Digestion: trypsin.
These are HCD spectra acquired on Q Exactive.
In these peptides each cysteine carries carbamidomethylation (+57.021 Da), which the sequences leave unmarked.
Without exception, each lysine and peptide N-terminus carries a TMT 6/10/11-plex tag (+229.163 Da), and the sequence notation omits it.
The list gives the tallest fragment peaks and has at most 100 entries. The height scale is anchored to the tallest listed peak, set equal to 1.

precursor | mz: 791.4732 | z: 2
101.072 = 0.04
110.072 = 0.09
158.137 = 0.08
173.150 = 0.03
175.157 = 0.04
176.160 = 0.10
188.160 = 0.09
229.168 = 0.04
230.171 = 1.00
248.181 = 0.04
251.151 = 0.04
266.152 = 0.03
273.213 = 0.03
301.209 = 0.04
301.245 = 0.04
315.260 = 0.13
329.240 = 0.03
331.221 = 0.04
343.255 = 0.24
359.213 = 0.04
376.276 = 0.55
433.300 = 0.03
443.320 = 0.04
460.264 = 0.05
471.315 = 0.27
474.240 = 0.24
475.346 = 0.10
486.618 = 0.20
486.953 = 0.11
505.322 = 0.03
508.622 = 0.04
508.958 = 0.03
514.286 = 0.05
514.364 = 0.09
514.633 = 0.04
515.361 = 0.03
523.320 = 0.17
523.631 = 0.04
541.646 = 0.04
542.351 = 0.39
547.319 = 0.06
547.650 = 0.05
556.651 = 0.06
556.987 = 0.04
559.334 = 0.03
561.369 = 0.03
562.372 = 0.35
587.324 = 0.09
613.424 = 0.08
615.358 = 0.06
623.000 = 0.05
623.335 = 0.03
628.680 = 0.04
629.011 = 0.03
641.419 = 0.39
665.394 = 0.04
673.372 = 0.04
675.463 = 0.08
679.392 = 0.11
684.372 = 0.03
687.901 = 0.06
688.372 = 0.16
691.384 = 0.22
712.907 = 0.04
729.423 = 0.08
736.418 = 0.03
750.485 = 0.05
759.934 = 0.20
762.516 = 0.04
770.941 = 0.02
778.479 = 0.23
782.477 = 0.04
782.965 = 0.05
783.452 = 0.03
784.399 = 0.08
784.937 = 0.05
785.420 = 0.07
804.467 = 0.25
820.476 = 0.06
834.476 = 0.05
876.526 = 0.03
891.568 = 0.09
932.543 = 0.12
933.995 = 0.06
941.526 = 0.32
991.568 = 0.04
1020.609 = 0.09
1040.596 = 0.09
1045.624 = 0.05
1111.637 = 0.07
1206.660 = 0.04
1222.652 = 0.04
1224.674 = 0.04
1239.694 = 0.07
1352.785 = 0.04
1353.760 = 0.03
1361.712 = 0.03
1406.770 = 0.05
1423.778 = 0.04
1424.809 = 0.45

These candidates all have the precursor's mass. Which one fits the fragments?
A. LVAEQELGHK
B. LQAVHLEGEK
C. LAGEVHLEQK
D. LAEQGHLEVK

B (LQAVHLEGEK).

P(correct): 99%
Labelled peaks: [(101.072, "imm(Q)"), (110.072, "imm(H)"), (230.171, "tag ion"), (315.260, "a1"), (343.255, "b1"), (376.276, "y1"), (443.320, "a2"), (471.315, "b2"), (505.322, "y2"), (542.351, "b3"), (547.319, "y8-H2O^2+"), (613.424, "a4"), (641.419, "b4"), (673.372, "y4-H2O"), (691.384, "y4"), (750.485, "a5"), (778.479, "b5"), (782.965, "precursor-NH3^2+"), (804.467, "y5"), (891.568, "b6"), (941.526, "y6"), (1020.609, "b7"), (1040.596, "y7"), (1111.637, "y8"), (1206.660, "b9"), (1239.694, "y9")]